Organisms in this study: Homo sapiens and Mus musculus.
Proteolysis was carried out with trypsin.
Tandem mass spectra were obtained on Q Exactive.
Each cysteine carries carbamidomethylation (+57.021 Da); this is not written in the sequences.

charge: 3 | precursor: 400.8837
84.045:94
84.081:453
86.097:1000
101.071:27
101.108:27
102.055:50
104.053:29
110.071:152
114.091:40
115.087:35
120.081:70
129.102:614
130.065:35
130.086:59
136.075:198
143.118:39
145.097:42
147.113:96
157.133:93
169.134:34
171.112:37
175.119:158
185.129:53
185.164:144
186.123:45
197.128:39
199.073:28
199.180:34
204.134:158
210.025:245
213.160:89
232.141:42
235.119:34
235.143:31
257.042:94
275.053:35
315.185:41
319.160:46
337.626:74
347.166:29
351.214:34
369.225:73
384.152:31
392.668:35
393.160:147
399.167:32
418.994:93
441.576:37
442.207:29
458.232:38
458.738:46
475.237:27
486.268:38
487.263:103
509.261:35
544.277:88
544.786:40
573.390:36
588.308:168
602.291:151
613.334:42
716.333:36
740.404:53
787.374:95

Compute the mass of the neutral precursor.
Neutral mass: 1199.629 Da; formula: (m/z − 1.00728) × 3.

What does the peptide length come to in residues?
11 residues long.

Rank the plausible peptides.
IATKANPWDGK, probability 99%

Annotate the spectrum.
- y(1), 147.113
- y(2), 204.134
- y(3), 319.160
- y(5), 602.291
- y(6), 716.333
- y(7), 787.374
- y(8)²⁺, 458.232
- y(10)²⁺, 544.277
- b(2), 185.129
- y(1)-H2O, 129.102
- y(1)-NH3, 130.086
- y(2)-H2O, 186.123
- a(2), 157.133
- int PWD, 399.167
- immonium K-NH3, 84.081
- immonium L/I, 86.097
- immonium K, 101.108

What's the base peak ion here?
It is immonium L/I at m/z 86.097: the immonium ion of leucine or isoleucine.

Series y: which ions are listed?
y1, y2, y3, y5, y6, y7, y8 and y10.